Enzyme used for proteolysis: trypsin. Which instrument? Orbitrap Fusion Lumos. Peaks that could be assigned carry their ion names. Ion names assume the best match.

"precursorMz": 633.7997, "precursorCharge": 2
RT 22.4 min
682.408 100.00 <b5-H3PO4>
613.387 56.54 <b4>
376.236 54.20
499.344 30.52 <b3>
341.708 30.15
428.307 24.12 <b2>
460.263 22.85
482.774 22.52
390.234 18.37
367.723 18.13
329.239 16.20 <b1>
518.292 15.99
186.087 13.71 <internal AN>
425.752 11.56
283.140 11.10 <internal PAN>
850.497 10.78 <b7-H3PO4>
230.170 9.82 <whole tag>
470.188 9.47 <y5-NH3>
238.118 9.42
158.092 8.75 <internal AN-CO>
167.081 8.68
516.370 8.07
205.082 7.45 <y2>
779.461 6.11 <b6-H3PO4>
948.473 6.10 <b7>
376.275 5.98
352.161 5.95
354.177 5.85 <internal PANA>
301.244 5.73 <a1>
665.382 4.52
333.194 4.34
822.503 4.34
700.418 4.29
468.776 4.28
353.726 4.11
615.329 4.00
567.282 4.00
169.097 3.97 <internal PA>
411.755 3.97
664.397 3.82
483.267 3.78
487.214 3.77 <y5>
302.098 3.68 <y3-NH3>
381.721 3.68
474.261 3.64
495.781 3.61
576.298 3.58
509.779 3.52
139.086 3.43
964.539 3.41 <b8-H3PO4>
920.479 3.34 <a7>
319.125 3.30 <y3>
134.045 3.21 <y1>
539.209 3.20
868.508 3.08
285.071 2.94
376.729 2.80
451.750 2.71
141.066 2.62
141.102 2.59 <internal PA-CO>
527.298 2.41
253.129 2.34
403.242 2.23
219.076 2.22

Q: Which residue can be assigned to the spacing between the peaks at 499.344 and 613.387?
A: Gap 114.043: asparagine (N), residue mass 114.043.

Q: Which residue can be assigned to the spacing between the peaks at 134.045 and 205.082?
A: Gap: 71.037 | Match: alanine (A) | Residue mass: 71.037

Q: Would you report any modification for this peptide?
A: Affirmative: a TMT 6/10/11-plex tag on the N-terminus and phosphorylation on S5.

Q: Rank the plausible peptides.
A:
1. (+229.16)-VVANS(+79.97)PANAD (0.99)

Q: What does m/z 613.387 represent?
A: The ion at m/z 613.387 is b4, corresponding to the first 4 residues (VVAN), charge 1+.